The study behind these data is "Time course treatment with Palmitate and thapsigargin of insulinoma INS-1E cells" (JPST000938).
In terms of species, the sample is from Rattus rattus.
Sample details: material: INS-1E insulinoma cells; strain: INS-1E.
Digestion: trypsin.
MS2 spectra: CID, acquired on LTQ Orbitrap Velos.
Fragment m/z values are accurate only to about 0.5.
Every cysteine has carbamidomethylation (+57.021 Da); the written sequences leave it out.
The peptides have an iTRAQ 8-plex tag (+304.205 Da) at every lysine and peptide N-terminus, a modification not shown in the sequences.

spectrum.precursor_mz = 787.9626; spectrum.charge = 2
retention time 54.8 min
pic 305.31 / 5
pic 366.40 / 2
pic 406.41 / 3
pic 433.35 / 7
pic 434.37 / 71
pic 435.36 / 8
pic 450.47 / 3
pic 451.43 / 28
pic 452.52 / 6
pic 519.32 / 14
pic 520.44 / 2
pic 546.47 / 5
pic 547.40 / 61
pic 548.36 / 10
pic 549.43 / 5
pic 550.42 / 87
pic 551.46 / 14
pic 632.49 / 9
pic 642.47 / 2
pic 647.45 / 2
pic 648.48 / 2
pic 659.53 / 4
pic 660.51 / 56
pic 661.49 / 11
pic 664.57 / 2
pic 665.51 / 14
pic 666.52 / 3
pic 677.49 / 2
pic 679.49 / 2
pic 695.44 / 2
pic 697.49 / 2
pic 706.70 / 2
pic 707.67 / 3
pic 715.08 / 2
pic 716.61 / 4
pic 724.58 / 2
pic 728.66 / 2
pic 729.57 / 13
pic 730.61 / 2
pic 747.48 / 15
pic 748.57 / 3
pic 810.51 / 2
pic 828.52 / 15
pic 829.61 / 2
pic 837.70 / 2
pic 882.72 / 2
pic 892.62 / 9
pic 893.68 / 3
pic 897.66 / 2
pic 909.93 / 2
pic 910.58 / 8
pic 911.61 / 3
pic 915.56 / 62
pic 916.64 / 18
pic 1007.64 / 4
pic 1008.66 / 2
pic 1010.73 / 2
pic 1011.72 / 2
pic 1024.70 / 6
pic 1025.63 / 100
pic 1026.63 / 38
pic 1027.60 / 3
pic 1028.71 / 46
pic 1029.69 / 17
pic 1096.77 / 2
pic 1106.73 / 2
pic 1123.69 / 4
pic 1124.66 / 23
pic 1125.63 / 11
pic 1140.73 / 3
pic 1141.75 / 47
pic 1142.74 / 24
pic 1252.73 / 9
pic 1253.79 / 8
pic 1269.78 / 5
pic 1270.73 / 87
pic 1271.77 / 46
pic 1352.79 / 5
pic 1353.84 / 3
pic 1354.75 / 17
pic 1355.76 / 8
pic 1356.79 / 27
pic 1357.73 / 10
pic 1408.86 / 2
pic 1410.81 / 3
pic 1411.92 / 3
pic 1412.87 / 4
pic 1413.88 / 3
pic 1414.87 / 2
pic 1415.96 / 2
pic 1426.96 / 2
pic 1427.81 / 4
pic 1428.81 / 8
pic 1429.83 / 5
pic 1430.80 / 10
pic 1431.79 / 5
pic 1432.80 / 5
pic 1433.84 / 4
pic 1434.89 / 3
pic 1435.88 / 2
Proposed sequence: EIISYDVK
ID confidence: 99%
Modified residues: only the fixed ones
Elemental formula: C58[13C]14H119N15[15N]2O21
Precursor error: -4.5 ppm
Explained intensity: 71%
Bond coverage: 7 of 7
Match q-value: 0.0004
Protein match: N-acylneuraminate cytidylyltransferase (Cmas, P69060)
Neutral mass: 1573.911 Da
Peak identities: 406.41 is a1 | 433.35 is y1-H2O | 434.37 is b1 | 435.36 is b1 13C | 451.43 is y1 | 452.52 is y1 13C | 519.32 is a2 | 547.40 is b2 | 548.36 is b2 13C | 550.42 is y2 | 551.46 is y2 13C | 632.49 is a3 | 642.47 is b3-H2O | 660.51 is b3 | 661.49 is b3 13C | 665.51 is y3 | 666.52 is y3 13C | 729.57 is b4-H2O | 730.61 is b4-H2O 13C | 747.48 is b4 | 748.57 is b4 13C | 810.51 is y4-H2O | 828.52 is y4 | 829.61 is y4 13C | 892.62 is b5-H2O | 893.68 is b5-H2O 13C | 910.58 is b5 | 911.61 is b5 13C | 915.56 is y5 | 916.64 is y5 13C | 1007.64 is b6-H2O | 1008.66 is b6-H2O 13C | 1010.73 is y6-H2O | 1025.63 is b6 | 1026.63 is b6 13C | 1028.71 is y6 | 1029.69 is y6 13C | 1106.73 is b7-H2O | 1123.69 is y7-H2O | 1124.66 is b7 | 1125.63 is b7 13C | 1141.75 is y7 | 1142.74 is y7 13C